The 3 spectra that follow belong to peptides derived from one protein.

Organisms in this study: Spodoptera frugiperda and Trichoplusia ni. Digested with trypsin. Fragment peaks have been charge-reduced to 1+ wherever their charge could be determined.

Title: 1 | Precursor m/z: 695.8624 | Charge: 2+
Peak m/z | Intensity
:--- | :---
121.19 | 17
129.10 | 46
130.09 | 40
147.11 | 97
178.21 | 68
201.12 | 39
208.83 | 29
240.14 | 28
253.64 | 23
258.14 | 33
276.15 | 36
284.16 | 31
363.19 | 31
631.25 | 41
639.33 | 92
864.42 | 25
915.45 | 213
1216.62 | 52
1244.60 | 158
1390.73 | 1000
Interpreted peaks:
y(1)	147.11
y(2)	276.15
y(3)	363.19
y(11)^2	639.33
b(2)	201.12
b(8)	915.45
b(11)	1244.60
y(1)-H2O	129.10
y(1)-NH3	130.09
y(2)-H2O	258.14
b(3)-H2O	284.16
a(11)	1216.62
precursor	1390.73
Call: LSTLNRDDLSEK
P(correct): 99%

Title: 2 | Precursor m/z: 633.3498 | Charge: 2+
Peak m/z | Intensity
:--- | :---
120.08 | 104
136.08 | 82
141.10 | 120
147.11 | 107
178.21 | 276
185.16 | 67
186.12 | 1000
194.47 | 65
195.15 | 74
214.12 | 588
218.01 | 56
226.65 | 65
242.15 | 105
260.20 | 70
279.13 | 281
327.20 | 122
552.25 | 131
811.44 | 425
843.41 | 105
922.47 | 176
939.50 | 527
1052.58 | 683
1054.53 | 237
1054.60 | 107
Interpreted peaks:
y(1)	147.11
y(2)	260.20
y(7)	811.44
y(8)	939.50
y(9)	1052.58
b(2)	214.12
b(3)	327.20
y(8)-NH3	922.47
a(2)	186.12
LQ internal	242.15
immonium F	120.08
Call: NVLQSSMFVIK
P(correct): 99%

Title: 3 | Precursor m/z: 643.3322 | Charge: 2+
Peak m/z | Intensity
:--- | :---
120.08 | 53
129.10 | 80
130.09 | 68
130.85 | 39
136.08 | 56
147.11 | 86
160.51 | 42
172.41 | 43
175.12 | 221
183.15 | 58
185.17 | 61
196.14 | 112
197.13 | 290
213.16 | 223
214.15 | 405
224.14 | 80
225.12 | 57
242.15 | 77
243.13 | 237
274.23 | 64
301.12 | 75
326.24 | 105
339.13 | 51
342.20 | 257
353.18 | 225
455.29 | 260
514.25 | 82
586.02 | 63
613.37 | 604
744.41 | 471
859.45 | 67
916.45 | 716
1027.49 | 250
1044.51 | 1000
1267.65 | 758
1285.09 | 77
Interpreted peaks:
y(1)	175.12
y(5)	613.37
y(6)	744.41
y(8)	916.45
y(9)	1044.51
b(2)	242.15
y(9)-NH3	1027.49
y(9)-NH3^2	514.25
b(2)-H2O	224.14
b(2)-NH3	225.12
b(3)-NH3	353.18
a(2)	214.15
QGD internal	301.12
LLD internal	342.20
Call: QIQGDMPLLDR
P(correct): 99%

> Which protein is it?
DNA repair protein RAD50 (LOC113498435, A0A7E5W0S4, Trichoplusia ni).

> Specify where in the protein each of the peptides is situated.
NVLQSSMFVIK (661-671), QIQGDMPLLDR (789-799), LSTLNRDDLSEK (1047-1058).

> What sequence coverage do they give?
Together they cover 34 out of 1304 residues (3%).